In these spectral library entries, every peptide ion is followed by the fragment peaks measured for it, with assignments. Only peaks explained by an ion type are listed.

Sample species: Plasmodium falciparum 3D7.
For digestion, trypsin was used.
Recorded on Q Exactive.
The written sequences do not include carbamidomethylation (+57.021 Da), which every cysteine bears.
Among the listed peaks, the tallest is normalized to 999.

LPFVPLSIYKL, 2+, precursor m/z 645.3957
136.076 104 immonium Y
183.149 108 a2
211.144 309 b2
217.134 159 int. PF-CO
245.129 542 int. PF
260.197 191 y2
340.202 66 b3-H2O
344.198 380 int. PFV
358.213 306 b3
429.289 75 a4
457.281 96 b4
588.850 122 y10(2+)
623.378 86 y5
833.513 999 y7
Certainty: 0.99

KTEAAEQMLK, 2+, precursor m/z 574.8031
129.102 999 y1-H2O
130.086 84 y1-NH3
147.113 326 y1
260.195 54 y2
391.236 84 y3
566.288 132 p-NH3(2+)
919.458 453 y8
1020.502 483 y9
1148.601 965 p
Certainty: 0.99

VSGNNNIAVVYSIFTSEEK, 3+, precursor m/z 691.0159
129.102 113 y1-H2O
130.086 59 y1-NH3
136.076 684 immonium Y
147.113 109 y1
173.129 89 int. SI-CO
200.139 102 int. NI-CO
201.123 66 int. SI
228.134 53 int. NI
233.093 43 int. YS-H2O
235.145 73 int. VY-CO
249.123 51 int. FT
251.103 60 int. YS
258.145 137 y2-H2O
263.139 42 int. VY
276.156 175 y2
332.160 107 int. VYS-H2O
342.177 62 int. NNI
350.174 92 int. VYS
387.186 125 y3-H2O
447.175 53 int. TSEE
492.230 237 y4
569.231 61 b6-NH3
586.260 113 b6
593.279 386 y5
682.318 99 b7-NH3
699.342 134 b7
722.335 40 y6-H2O
740.347 999 y6
753.356 191 b8-NH3
770.379 301 b8
852.422 161 b9-NH3
853.430 383 y7
869.448 577 b9
940.461 458 y8
968.517 200 b10
1103.526 502 y9
1202.594 53 y10
Certainty: 0.99

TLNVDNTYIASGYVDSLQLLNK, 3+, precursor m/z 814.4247
129.103 319 y1-H2O
136.076 726 immonium Y
147.113 79 y1
187.144 393 a2
215.139 153 b2
242.151 81 int. LQ
244.129 66 y2-NH3
261.156 418 y2
329.180 145 b3
374.240 210 y3
487.324 306 y4
543.279 47 b5
598.360 78 y5-NH3
615.383 151 y5
728.465 100 y6
740.361 96 b7-H2O
903.423 94 b8-H2O
904.409 294 b8-NH3
912.510 85 y8-H2O
921.432 278 b8
930.526 999 y8
1029.597 436 y9
1034.516 49 b9
1336.706 71 y12
1407.749 91 y13
Certainty: 0.99

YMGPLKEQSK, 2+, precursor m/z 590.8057
130.086 13 y1-NH3
136.076 110 immonium Y
147.113 48 y1
155.082 18 int. GP
234.146 29 y2
267.116 316 a2
268.165 18 int. GPL
295.111 59 b2
345.176 22 y3-NH3
352.129 26 b3
362.201 15 y3
396.261 22 int. GPLK
415.243 88 y7(2+)
491.247 74 y4
619.342 62 y5
829.481 40 y7
886.501 999 y8
1017.541 253 y9
1180.600 756 p
Certainty: 0.99